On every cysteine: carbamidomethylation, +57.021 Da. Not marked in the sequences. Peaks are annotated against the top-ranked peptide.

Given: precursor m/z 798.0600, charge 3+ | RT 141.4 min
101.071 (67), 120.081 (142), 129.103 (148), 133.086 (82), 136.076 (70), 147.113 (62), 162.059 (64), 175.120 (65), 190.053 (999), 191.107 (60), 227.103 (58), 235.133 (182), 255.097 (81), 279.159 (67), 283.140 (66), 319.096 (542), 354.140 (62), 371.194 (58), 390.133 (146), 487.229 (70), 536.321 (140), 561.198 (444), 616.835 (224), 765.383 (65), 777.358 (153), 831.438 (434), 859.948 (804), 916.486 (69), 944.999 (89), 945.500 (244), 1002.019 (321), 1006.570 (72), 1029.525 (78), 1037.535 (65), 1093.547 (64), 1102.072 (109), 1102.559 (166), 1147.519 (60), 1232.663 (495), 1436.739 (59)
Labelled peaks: 175.120 [y1]; 536.321 [y4]; 765.383 [y6]; 1006.570 [y8]; 1232.663 [y10]; 616.835 [y10++]; 1436.739 [y12]; 831.438 [y14++]; 859.948 [y15++]; 916.486 [y16++]; 944.999 [y17++]; 1002.019 [y18++]; 1037.535 [y19++]; 1102.072 [y20++]; 190.053 [b1]; 319.096 [b2]; 390.133 [b3]; 561.198 [b5]; 1093.547 [y20-NH3++]; 255.097 [b2-CH4SO]; 162.059 [a1]; 227.103 [PE internal]; 283.140 [GPQ internal]; 101.071 [Q immonium]; 120.081 [F immonium]
Top hit: (ac)-M(ox)EANGLGPQGFPELKNDTFLR
Probability: 99%
Modifications: acetylation on the N-terminus and oxidation on M1
Formula: C105H162N28O34S
Mass error: +2.2 ppm
Cleavages seen: 13 of 20
Source protein: Uroporphyrinogen decarboxylase (UROD, P06132)
Observed mass: 2391.158 Da

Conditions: Sample origin: Homo sapiens. The enzyme used for digestion was trypsin. Fragmentation = HCD.